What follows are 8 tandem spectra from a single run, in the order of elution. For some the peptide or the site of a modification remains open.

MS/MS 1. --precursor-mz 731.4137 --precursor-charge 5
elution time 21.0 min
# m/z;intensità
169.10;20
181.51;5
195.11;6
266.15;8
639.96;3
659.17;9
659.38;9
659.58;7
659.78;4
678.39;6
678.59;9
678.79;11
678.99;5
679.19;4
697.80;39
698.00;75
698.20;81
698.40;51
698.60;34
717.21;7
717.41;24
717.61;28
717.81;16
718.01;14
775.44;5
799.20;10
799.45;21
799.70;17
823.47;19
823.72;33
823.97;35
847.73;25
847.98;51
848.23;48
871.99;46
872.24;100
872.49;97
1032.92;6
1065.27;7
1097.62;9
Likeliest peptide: APPPPPPSMPPRPAVPVHLQHLVRPGSASVGALIGR - weak
Precursor neutral mass: 3652.032 Da
Interpreted peaks: 1032.92 = y30 3+, 1065.27 = y31 3+, 1097.62 = y32 3+, 678.39 = y33 5+, 697.80 = y34 5+, 717.21 = y35 5+, 169.10 = b2, 266.15 = b3, 678.59 = y33 5+ isotope, 678.79 = y33 5+ 2nd isotope, 678.99 = y33 5+ 3rd isotope, 698.00 = y34 5+ isotope, 698.20 = y34 5+ 2nd isotope, 698.40 = y34 5+ 3rd isotope, 717.41 = y35 5+ isotope, 717.61 = y35 5+ 2nd isotope, 717.81 = y35 5+ 3rd isotope

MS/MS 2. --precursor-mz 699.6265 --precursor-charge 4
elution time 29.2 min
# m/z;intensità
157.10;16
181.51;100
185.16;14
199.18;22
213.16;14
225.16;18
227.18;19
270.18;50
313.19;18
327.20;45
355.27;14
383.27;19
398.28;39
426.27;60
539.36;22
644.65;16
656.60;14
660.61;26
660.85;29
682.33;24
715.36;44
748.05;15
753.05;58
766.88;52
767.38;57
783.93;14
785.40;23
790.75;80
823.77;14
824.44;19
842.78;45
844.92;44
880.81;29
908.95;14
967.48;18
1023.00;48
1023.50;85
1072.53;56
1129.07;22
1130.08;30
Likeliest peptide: GVIGVIIVNNQGVPLRSTFEHDAMTK - strong
Modified residues: none
Elemental formula: C123H203N35O37S
Error: -1.1 ppm
Matched intensity: 76%
Bond coverage: 10 of 25
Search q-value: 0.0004
Precursor neutral mass: 2794.477 Da
Interpreted peaks: 766.88 = y13 2+, 844.92 = y15 2+, 908.95 = y16 2+, 1023.00 = y18 2+, 682.33 = y18 3+, 1072.53 = y19 2+, 715.36 = y19 3+, 1129.07 = y20 2+, 753.05 = y20 3+, 790.75 = y21 3+, 823.77 = y22 3+, 842.78 = y23 3+, 660.61 = y24 4+, 157.10 = b2, 270.18 = b3, 327.20 = b4, 426.27 = b5, 539.36 = b6, 398.28 = a5, 185.16 = int. VI-CO, 199.18 = int. II-CO, 213.16 = int. VI, 227.18 = int. II, 383.27 = int. IGVI, 660.85 = y24 4+ isotope, 767.38 = y13 2+ isotope, 1023.50 = y18 2+ isotope

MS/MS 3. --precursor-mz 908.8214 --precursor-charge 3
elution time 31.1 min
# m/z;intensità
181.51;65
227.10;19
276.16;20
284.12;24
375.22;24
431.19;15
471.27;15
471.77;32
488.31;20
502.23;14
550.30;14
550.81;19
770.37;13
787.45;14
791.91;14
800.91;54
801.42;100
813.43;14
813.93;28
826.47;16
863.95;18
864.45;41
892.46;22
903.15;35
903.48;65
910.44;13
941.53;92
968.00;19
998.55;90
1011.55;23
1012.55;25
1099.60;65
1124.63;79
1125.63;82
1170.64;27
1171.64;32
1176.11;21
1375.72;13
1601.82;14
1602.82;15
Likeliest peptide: LKAALEAEGGALPEGFATGPGGEIIVEK - strong
Modified residues: none
Elemental formula: C122H198N30O40
Error: +1.5 ppm
Matched intensity: 79%
Bond coverage: 11 of 27
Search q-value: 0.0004
Precursor neutral mass: 2723.442 Da
Interpreted peaks: 276.16 = y2, 375.22 = y3, 488.31 = y4, 787.45 = y7, 941.53 = y9, 471.27 = y9 2+, 998.55 = y10, 1099.60 = y11, 550.30 = y11 2+, 1170.64 = y12, 800.91 = y16 2+, 826.47 = b8, 1011.55 = b11, 1124.63 = b12, 813.43 = b17 2+, 863.95 = b18 2+, 892.46 = b19 2+, 791.91 = y16-H2O 2+, 903.15 = parent-NH3 3+, 227.10 = int. PE, 284.12 = int. PEG, 431.19 = int. PEGF, 502.23 = int. PEGFA, 550.81 = y11 2+ isotope, 801.42 = y16 2+ isotope, 903.48 = parent-NH3 3+ isotope, 1012.55 = b11 isotope, 1125.63 = b12 isotope, 1171.64 = y12 isotope

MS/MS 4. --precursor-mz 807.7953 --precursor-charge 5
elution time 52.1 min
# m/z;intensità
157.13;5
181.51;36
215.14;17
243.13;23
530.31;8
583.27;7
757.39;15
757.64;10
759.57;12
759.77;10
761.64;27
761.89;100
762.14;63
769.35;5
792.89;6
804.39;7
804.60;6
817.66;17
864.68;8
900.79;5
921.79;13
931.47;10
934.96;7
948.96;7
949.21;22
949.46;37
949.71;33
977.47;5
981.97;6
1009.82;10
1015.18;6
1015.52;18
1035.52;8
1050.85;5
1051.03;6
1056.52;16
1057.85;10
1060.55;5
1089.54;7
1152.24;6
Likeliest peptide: IEGPDAWVAADFPNLEKEM(+15.99)FHLTPEHIAELDAAVDK - weak
Precursor neutral mass: 4033.940 Da
Interpreted peaks: 931.47 = y9, 921.79 = y24 3+, 1056.52 = y28 3+, 1089.54 = y29 3+, 243.13 = b2, 583.27 = b6, 769.35 = b7, 215.14 = a2, 804.39 = parent-NH3 5+, 804.60 = parent-NH3 5+ isotope

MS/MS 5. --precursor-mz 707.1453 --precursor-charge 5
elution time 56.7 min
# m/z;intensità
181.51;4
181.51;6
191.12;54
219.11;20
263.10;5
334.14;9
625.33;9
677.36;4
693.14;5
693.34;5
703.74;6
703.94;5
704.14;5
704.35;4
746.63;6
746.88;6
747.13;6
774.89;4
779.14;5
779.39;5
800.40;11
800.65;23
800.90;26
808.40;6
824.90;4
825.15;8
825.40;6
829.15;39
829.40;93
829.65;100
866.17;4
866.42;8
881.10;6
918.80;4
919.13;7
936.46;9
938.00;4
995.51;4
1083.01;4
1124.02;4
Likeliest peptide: AFDSEEVIHVDDSVDPIRDLETIQMELC(+57.02)KK - strong
Modified residues: carbamidomethylation on C28
Elemental formula: C151H243N39O54S2
Error: -0.2 ppm
Matched intensity: 27%
Bond coverage: 8 of 29
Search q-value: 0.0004
Precursor neutral mass: 3530.690 Da
Interpreted peaks: 677.36 = y5, 808.40 = y6, 936.46 = y7, 625.33 = y15 3+, 881.10 = y22 3+, 918.80 = y23 3+, 219.11 = b2, 334.14 = b3, 191.12 = a2, 703.74 = parent-NH3 5+, 703.94 = parent-NH3 5+ isotope, 704.14 = parent-NH3 5+ 2nd isotope, 704.35 = parent-NH3 5+ 3rd isotope, 919.13 = y23 3+ isotope

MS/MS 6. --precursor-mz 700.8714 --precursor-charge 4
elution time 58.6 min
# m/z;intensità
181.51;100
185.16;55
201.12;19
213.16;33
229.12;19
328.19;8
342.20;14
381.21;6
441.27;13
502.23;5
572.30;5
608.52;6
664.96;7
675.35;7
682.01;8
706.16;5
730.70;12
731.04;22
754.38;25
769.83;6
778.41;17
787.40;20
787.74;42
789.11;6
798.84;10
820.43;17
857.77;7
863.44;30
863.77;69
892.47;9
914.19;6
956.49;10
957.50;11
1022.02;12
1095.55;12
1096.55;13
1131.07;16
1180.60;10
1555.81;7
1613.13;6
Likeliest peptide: LVEVVAFMENIAVKDSVEKETFFR - strong
Modified residues: none
Elemental formula: C128H202N30O38S
Error: +1.7 ppm
Matched intensity: 70%
Bond coverage: 8 of 23
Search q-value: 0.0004
Precursor neutral mass: 2799.456 Da
Interpreted peaks: 956.49 = y7, 1555.81 = y13, 778.41 = y13 2+, 1022.02 = y17 2+, 1095.55 = y18 2+, 730.70 = y18 3+, 1131.07 = y19 2+, 754.38 = y19 3+, 1180.60 = y20 2+, 787.40 = y20 3+, 820.43 = y21 3+, 863.44 = y22 3+, 213.16 = b2, 342.20 = b3, 441.27 = b4, 185.16 = a2, 201.12 = int. VE-CO, 229.12 = int. VE, 328.19 = int. VEV, 731.04 = y18 3+ isotope, 787.74 = y20 3+ isotope, 863.77 = y22 3+ isotope, 957.50 = y7 isotope

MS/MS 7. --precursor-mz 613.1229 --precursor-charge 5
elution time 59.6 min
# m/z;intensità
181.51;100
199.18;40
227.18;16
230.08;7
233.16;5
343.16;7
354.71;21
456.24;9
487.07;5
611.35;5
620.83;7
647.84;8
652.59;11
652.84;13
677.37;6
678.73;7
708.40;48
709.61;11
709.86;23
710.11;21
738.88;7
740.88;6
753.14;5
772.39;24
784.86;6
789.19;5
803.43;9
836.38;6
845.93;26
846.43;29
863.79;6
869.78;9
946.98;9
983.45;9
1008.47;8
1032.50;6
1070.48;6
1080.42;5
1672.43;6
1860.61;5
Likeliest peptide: LLNDPTKFLESLFSYDKDNIPDHVIK - strong
Modified residues: none
Elemental formula: C141H217N33O43
Error: -0.9 ppm
Matched intensity: 44%
Bond coverage: 7 of 25
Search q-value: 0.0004
Precursor neutral mass: 3060.578 Da
Interpreted peaks: 611.35 = y5, 708.40 = y6, 354.71 = y6 2+, 772.39 = y13 2+, 845.93 = y14 2+, 227.18 = b2, 456.24 = b4, 803.43 = b14 2+, 620.83 = b11-H2O 2+, 677.37 = b12-H2O 2+, 199.18 = a2, 343.16 = int. LND, 846.43 = y14 2+ isotope

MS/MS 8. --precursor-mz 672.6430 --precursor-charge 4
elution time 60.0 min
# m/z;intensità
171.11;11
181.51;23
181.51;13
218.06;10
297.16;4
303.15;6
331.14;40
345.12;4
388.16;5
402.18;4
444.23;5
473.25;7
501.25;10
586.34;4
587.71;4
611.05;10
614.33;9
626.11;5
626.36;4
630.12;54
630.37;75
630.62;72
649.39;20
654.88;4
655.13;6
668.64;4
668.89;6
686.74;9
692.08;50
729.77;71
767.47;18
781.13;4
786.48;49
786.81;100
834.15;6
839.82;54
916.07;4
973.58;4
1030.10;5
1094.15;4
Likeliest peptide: AVC(+57.02)GLLQDALALTAGRVPLAVRPLGR - strong
Modified residues: carbamidomethylation on C3
Elemental formula: C118H207N37O32S
Error: +0.0 ppm
Matched intensity: 88%
Bond coverage: 8 of 25
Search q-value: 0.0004
Precursor neutral mass: 2686.543 Da
Interpreted peaks: 916.07 = y18 2+, 611.05 = y18 3+, 973.58 = y19 2+, 649.39 = y19 3+, 692.08 = y20 3+, 1094.15 = y21 2+, 729.77 = y21 3+, 767.47 = y22 3+, 786.48 = y23 3+, 839.82 = y24 3+, 630.12 = y24 4+, 654.88 = y25 4+, 171.11 = b2, 331.14 = b3, 388.16 = b4, 501.25 = b5, 614.33 = b6, 303.15 = a3, 473.25 = a5, 586.34 = a6, 218.06 = int. C(+57.02)G, 444.23 = int. C(+57.02)GLL, 630.37 = y24 4+ isotope, 630.62 = y24 4+ 2nd isotope, 655.13 = y25 4+ isotope, 786.81 = y23 3+ isotope

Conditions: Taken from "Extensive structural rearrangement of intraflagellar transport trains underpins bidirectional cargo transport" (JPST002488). The sample was obtained from Chlamydomonas reinhardtii. Deciliated cilia cross-linked in situ with 1 mM DSSO, acetone precipitated, reduced, alkylated, digested with trypsin/LysC, C18 desalted, fractionated by Superdex 30 size exclusion chromatography; Orbitrap Eclipse LC-MS with FAIMS at several compensation voltages. Sample conditions: strain: CC-4422 (dhc1b-3, mt+); genotype: dhc1b-3 temperature-sensitive dynein-2 heavy chain mutant; material: cilia; treatment: 34 °C for 10 hours, in situ DSSO cross-linking; medium: Tris-acetate-phosphate (TAP); extract: DSSO cross-linked peptides, size exclusion chromatography fraction; fraction: SEC A4. Proteins were subjected to digestion with trypsin. Measurements were performed with Orbitrap Eclipse as the instrument.